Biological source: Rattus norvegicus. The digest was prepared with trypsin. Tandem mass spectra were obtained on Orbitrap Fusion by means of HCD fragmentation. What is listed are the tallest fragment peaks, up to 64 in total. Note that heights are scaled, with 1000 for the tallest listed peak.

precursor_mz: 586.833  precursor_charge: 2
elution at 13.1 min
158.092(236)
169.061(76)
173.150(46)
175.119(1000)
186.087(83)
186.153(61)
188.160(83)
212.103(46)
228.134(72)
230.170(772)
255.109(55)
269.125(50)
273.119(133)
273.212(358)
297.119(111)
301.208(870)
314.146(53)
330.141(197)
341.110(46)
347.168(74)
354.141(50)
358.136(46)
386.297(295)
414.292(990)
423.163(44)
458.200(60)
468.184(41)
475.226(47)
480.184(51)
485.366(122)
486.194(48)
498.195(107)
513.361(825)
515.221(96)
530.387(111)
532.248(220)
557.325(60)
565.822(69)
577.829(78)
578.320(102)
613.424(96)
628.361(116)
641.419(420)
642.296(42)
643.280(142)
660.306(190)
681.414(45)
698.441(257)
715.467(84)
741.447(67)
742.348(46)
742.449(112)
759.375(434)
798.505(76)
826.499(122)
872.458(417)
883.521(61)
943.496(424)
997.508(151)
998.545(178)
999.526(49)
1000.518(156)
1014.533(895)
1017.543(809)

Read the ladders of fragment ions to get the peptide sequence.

Since the precursor at m/z 586.833 has charge 2+, its neutral mass is 1171.651 Da.

y series, C-terminal residue first, counted from water plus a proton (19.018):
y1 175.119: +156.101 = R
y3 347.168: +172.049 = a gap that may be D + G (this step gives no order)
y4 475.226: +128.058 = Q
y5 532.248: +57.022 = G
y6 660.306: +128.058 = Q
y7 759.375: +99.069 = V
y8 872.458: +113.083 = L/I
Difference between MH+ and the last y ion: 300.20 = A with the terminal +229.16

From a start of one proton (1.007), the b ions read from the N-terminal end:
b1 301.208: +300.201 = A with the terminal +229.16
b2 414.292: +113.084 = L/I
b3 513.361: +99.069 = V
b4 641.419: +128.058 = Q
b5 698.441: +57.022 = G
b6 826.499: +128.058 = Q
b7 883.521: +57.022 = G
b8 998.545: +115.024 = D
From the last b ion to the whole peptide (MH+ - H2O): 156.10 = R

The match is the peptide (+229.16)-AIVQGQGDR. Its calculated mass is 1171.651 Da. The ladders do not distinguish L from I.

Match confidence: confident
Identified fragments: y(1) 175.119; y(3) 347.168; y(4) 475.226; y(5) 532.248; y(6) 660.306; y(7) 759.375; y(8) 872.458; b(1) 301.208; b(2) 414.292; b(3) 513.361; b(4) 641.419; b(5) 698.441; b(6) 826.499; b(7) 883.521; b(8) 998.545; y(1)-NH3 158.092; y(2)-NH3 273.119; y(3)-NH3 330.141; y(4)-NH3 458.200; y(5)-NH3 515.221; y(6)-H2O 642.296; y(6)-NH3 643.280; y(7)-NH3 742.348; b(5)-NH3 681.414; a(1) 273.212; a(2) 386.297; a(3) 485.366; a(4) 613.424; a(6) 798.505; precursor-H2O²⁺ 577.829; precursor-NH3²⁺ 578.320; int QG 186.087; int VQ 228.134; int QGQ 314.146; int GQGD 358.136; cleaved tag 230.170